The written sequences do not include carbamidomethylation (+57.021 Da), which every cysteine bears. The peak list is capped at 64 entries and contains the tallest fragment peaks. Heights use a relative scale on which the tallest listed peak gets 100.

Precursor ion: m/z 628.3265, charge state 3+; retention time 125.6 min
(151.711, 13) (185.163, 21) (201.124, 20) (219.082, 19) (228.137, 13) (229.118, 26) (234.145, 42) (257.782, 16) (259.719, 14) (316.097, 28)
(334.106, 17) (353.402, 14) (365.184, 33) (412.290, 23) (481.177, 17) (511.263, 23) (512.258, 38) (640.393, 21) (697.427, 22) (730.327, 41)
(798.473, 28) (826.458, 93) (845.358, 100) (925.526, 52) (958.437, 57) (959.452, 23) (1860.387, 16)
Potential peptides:
- KVALLDGEVIDSMFMSK (0.99)
Modifications: none
Chemical formula: C83H139N19O26S2
Monoisotopic mass: 1881.9580 Da
Error: -0.2 ppm
Share of listed intensity explained: 79%
Backbone bonds with an ion: 10 of 16
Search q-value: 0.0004
Organism: Cupriavidus metallidurans
Neutral mass: 1881.958 Da
Peptide ends: one end was not made by the enzyme
Assigned peaks: 845.358 y7; 826.458 b8; 958.437 y8; 925.526 b9; 234.145 y2; 730.327 y6; 512.258 y4; 365.184 y3; 798.473 a8; 316.097 int(DSM-H2O); 229.118 int(LD); 412.290 b4; 697.427 b7; 640.393 b6; 201.124 int(LD-CO); 334.106 int(DSM); 481.177 int(DSMF)

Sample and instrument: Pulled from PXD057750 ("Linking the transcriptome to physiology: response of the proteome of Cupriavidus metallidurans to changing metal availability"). Organism of origin: Cupriavidus metallidurans CH34. Digestion protease: trypsin. These are HCD spectra acquired on Orbitrap Exploris 480.